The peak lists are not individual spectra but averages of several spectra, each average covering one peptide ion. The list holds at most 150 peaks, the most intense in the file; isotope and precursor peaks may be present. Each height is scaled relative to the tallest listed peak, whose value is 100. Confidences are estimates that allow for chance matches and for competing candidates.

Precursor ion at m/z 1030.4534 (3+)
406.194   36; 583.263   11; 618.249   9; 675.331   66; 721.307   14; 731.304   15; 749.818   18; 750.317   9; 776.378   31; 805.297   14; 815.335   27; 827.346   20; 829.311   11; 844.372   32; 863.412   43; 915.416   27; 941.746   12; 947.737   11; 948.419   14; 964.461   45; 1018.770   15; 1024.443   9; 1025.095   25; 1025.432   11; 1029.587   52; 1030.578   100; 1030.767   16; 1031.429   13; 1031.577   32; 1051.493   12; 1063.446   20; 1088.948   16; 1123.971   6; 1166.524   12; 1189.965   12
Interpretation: MTPGTENIASSESGVMGMGSNSTSTPTASGSR - 0.90
Bond coverage: 10 of 31
Order not fixed by the main ion series: M1-N7, S10-S20, P26-A28, S29-R32
Matched peaks: y4 406.194 | y12^2 583.263 | y7 675.331 | b7 731.304 | y8 776.378 | b8-NH3 827.346 | b8 844.372 | y9 863.412 | b9 915.416 | y10 964.461 | parent-H2O^3 1024.443 | y11 1051.493

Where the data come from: The material is from Zea mays. The fragmentation method was CID.